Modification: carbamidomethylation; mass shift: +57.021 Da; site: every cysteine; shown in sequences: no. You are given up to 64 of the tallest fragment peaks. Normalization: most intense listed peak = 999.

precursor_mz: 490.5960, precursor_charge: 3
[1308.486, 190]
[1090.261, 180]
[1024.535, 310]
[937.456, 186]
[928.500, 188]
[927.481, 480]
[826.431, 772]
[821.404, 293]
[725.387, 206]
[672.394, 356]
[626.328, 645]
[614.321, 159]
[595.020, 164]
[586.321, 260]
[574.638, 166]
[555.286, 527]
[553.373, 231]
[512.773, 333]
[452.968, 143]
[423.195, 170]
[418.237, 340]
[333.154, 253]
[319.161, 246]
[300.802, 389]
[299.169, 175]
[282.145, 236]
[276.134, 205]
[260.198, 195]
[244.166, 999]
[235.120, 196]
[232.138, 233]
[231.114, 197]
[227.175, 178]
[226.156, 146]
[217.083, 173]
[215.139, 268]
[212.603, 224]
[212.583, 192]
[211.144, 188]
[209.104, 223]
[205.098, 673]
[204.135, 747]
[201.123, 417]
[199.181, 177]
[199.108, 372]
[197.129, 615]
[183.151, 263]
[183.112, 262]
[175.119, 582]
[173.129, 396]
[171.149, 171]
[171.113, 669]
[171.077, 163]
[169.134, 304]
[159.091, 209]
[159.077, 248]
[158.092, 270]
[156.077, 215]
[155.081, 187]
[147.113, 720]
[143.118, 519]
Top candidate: GAFGLPTTVAHVDGK
Est. probability: 99%
Calculated monoisotopic mass: 1468.7674 Da
Bonds covered: 12 of 14
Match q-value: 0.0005
Protein's organism: Rattus norvegicus
Termini: one end was not made by the enzyme
Residues the ladder does not order: G1-F3
Assignments: [(147.113, "y1"), (204.135, "y2"), (276.134, "b3"), (319.161, "y3"), (333.154, "b4"), (418.237, "y4"), (423.195, "int AHVD"), (512.773, "y10^2"), (555.286, "y5"), (626.328, "y6"), (725.387, "y7"), (826.431, "y8"), (927.481, "y9"), (1024.535, "y10")]

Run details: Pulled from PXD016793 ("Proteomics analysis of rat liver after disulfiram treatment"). The sample derives from Rattus norvegicus. Protein digestion was performed with trypsin. The measurements used Q Exactive as the mass spectrometer and HCD for fragmentation.